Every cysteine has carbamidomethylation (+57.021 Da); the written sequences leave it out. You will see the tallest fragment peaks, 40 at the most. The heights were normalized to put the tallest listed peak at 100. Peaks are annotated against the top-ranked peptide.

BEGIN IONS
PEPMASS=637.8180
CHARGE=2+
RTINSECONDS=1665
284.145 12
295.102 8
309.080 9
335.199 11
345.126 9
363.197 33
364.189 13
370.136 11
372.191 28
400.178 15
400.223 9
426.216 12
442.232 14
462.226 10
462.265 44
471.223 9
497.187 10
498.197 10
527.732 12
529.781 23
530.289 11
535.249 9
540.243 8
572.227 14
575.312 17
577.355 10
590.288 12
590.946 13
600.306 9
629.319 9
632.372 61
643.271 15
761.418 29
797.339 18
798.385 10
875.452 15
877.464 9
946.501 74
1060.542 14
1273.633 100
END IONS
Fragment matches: 363.197 -> y3; 462.265 -> y4; 632.372 -> y6; 761.418 -> y7; 875.452 -> y8; 946.501 -> y9; 400.178 -> b5; 643.271 -> b7; 600.306 -> y12-H2O 2+; 629.319 -> parent-NH3 2+
Peptide call: GN[Deamidated]GVANEGIVSTR
Confidence: fairly confident, 95%
Modified residues: deamidation on N2
Molecular formula: C51H87N17O21
Mass error: -3.8 ppm
Explained intensity: 40%
Backbone bonds with an ion: 6 of 12
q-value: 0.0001
Neutral mass: 1273.621 Da
Order taken from the database: G1-V4, G8-I9, S11-R13

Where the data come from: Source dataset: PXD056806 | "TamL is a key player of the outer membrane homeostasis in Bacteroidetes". The sample is from Flavobacterium johnsoniae. Sample details: medium: CYE medium. The proteins underwent trypsin digestion. Source instrument: timsTOF Pro.